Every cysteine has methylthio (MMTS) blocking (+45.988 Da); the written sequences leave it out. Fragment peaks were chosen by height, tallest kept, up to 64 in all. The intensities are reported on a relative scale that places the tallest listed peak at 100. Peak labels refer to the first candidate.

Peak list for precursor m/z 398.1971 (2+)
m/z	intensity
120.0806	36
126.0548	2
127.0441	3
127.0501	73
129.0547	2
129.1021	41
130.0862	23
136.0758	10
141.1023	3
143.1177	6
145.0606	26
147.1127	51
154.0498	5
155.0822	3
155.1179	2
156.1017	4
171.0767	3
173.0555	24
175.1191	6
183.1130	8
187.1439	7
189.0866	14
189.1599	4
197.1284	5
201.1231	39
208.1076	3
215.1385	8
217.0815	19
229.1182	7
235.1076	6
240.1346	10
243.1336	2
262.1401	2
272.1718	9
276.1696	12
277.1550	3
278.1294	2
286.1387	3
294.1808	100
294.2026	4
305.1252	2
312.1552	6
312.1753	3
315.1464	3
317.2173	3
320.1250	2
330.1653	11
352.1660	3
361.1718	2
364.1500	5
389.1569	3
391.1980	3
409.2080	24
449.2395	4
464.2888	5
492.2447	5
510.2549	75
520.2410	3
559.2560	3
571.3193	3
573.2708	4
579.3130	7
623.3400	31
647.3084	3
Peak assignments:
| m/z | ion |
|---|---|
| 120.0806 | F immonium |
| 129.1021 | y1-H2O |
| 130.0862 | y1-NH3 |
| 145.0606 | a2 |
| 147.1127 | y1 |
| 173.0555 | b2 |
| 187.1439 | int(IT-CO) |
| 189.0866 | int(TD-CO) |
| 197.1284 | int(IT-H2O) |
| 201.1231 | int(DI-CO) |
| 215.1385 | int(IT) |
| 217.0815 | int(TD) |
| 229.1182 | int(DI) |
| 276.1696 | y2-H2O |
| 277.1550 | y2-NH3 |
| 286.1387 | b3 |
| 294.1808 | y2 |
| 312.1552 | int(DIT-H2O) |
| 312.1753 | y5++ |
| 330.1653 | int(DIT) |
| 361.1718 | y6-NH3++ |
| 364.1500 | int(TDF) |
| 391.1980 | y3-H2O |
| 409.2080 | y3 |
| 492.2447 | y4-H2O |
| 510.2549 | y4 |
| 623.3400 | y5 |
Candidate sequences:
1. GDITDFK (confident)
Mass error: -1.7 ppm; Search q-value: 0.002; Measured neutral mass: 794.380 Da; Peptide ends: one end was not made by the enzyme; Residues whose order the peaks leave open: G1-D2

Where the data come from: Species of origin: Marchantia polymorpha. The digesting enzyme was trypsin. Instrument: Orbitrap Exploris 480 (fragmentation by HCD).